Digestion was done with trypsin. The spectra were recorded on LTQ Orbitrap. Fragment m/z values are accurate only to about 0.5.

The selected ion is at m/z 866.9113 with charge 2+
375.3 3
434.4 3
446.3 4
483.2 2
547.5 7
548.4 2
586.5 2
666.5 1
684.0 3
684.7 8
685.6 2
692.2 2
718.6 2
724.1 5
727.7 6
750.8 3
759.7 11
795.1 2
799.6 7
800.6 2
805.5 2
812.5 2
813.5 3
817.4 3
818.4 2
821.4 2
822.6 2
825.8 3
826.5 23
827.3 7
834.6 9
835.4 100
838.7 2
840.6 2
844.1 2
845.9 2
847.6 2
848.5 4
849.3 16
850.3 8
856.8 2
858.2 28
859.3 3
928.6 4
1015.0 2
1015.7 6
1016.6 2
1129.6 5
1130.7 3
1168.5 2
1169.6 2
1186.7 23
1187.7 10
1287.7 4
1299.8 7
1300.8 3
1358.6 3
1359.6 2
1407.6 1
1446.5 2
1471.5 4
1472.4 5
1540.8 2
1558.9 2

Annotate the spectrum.
375.3 is y3 +LSR, 446.3 is y4 +A, 684.7 is y6 +HT, 799.6 is y7 +D, 928.6 is y8 +E, 1015.7 is y9 +S, 1129.6 is y10 +N, 1299.8 is y12 +LG, 724.1 is y13++ +M(+15.99), 759.7 is y14++ +A, 795.1 is y15++ +A, 434.4 is b4, 718.6 is b7 +LGN, 805.5 is b8 +S, 1287.7 is b12, 1358.6 is b13 +A, 1558.9 is b15 +LS, 1169.6 is b11-NH3, 1540.8 is b15-H2O, 1186.7 is b11 or y11, 858.2 is p-H2O++, 685.6 is y6 iso1, 800.6 is y7 iso1, 1016.6 is y9 iso1, 1130.7 is y10 iso1, 1300.8 is y12 iso1, 1359.6 is b13 iso1

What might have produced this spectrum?
* (+57.02)-SAAM(+15.99)LGNSEDHTALSR (very likely)

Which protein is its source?
Sorting nexin-2 (Snx2, Q9CWK8), residues 347 to 362.

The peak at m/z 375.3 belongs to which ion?
It is y3 at m/z 375.3: the last 3 residues (LSR), charge 1+.

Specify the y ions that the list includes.
y3, y4, y6, y7, y8, y9, y10, y12, y13, y14 and y15.

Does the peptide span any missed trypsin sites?
Missed sites: 0.